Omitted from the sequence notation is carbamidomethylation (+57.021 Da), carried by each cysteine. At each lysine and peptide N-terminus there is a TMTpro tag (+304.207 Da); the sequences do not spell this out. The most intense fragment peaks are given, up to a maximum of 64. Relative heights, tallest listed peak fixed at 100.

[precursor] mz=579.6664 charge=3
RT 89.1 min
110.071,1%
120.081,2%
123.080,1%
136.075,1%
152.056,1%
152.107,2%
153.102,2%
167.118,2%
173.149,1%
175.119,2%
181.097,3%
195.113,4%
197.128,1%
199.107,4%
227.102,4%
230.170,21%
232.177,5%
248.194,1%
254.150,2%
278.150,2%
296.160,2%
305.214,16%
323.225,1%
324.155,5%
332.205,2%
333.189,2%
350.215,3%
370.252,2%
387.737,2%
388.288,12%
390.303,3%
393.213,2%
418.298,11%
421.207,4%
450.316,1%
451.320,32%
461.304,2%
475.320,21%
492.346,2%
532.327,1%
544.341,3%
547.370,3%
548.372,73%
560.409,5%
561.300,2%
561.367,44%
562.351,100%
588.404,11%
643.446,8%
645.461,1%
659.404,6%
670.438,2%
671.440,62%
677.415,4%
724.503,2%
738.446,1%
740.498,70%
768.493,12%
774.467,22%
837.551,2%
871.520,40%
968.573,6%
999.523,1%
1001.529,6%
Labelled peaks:
ion	m/z
y1 +K	451.320
y2 +P	548.372
y3 +E	677.415
y4 +P	774.467
y4++	387.737
y5 +P	871.520
y6 +P	968.573
b1 +L	418.298
b2 +G	475.320
b3 +L	588.404
y3-H2O	659.404
b4-H3PO4	671.440
b5-H3PO4	768.493
a1	390.303
a3	560.409
int(PP-CO)	167.118
int(PP)	195.113
int(PE-CO)	199.107
int(PE)	227.102
int(PPE)	324.155
int(PPPE)	421.207
tag ion	305.214
Candidates:
#1 LGLT(ph)PPPEPK (near certain)
Modifications: phosphorylation on T4
Calculated monoisotopic mass: 1735.9771 Da
From protein: U4/U6 small nuclear ribonucleoprotein Prp3 (Prpf3, Q922U1)
Location: 466-475

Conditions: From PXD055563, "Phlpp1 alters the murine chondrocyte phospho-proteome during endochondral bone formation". Organism: Mus musculus. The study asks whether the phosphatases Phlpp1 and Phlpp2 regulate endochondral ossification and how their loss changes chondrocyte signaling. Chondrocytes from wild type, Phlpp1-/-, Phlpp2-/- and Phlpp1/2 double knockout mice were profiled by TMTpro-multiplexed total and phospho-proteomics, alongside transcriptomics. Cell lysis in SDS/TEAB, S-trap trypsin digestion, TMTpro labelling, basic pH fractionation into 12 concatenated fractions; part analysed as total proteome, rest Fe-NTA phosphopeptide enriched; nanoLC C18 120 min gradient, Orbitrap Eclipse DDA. Recorded for this sample: material: chondrocytes; extract: phosphopeptide enriched (Fe-NTA); fraction: 02. The peptides result from digestion with trypsin.